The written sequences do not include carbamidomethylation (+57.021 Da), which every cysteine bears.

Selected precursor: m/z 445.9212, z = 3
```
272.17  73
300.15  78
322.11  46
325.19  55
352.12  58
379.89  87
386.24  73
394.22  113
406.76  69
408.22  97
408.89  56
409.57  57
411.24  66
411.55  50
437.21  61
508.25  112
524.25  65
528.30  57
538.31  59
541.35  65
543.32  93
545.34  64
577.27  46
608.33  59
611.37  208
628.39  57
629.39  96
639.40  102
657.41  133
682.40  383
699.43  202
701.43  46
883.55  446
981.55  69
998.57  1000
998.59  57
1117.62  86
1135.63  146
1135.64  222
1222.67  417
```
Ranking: {"LSHN(+0.98)AIASLRPR": "99%"}
Modifications: deamidation on N4
Calculated monoisotopic mass: 1334.7419 Da
Species: Homo sapiens
Residues the ladder does not order: L9-R10, P11-R12
Matched peaks: 272.17 = y2+, 300.15 = int. N(+0.98)AI, 406.76 = y7++, 411.24 = y3-NH3+, 437.21 = int. HN(+0.98)AI, 524.25 = b5+, 541.35 = y4+, 611.37 = y5-NH3+, 628.39 = y5+, 682.40 = y6-NH3+, 699.43 = y6+, 883.55 = y8+, 981.55 = y9-NH3+, 998.57 = y9+, 1117.62 = y10-H2O+, 1135.63 = y10+, 1222.67 = y11+

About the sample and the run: Sampled organism(s): Homo sapiens. The proteins underwent trypsin digestion. Which instrument? timsTOF Pro. The peak lists were processed by MaxQuant, which moves fragments of known charge to their 1+ m/z.